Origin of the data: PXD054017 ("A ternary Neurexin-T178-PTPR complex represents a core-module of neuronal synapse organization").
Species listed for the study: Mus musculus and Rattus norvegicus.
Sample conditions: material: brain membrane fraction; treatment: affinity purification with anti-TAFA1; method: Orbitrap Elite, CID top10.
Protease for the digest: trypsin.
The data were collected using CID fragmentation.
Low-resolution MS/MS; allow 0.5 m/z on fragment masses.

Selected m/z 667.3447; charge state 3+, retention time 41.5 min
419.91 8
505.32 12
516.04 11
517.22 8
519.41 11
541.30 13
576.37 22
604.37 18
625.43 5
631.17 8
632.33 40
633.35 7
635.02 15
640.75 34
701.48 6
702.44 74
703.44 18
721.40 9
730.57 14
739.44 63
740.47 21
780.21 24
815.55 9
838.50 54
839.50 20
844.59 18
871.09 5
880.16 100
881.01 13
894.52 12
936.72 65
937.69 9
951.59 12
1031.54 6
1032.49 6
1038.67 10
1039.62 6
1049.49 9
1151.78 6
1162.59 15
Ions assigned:
880.16  y15 2+
936.72  y16 2+
739.44  y6
838.50  y7
780.21  y13 2+
576.37  y5
740.47  y6 isotope
839.50  y7 isotope
844.59  y14 2+
1162.59  b10
730.57  y12 2+
541.30  b5
505.32  y4
951.59  y8
1038.67  y9
1049.49  b9
721.40  y6-H2O or y12-H2O 2+
419.91  y7 2+
631.17  b11 2+
1039.62  y9 isotope
1031.54  b9-H2O
701.48  b6
871.09  y15-H2O 2+
Proposed peptides: {"KIAEVC[Carbamidomethyl]C[Carbamidomethyl]TSIVYATEKK": "50%", "KLAEVC[Carbamidomethyl]C[Carbamidomethyl]TSIVYATEKK": "50%"}
Mass alone cannot separate the I and L versions.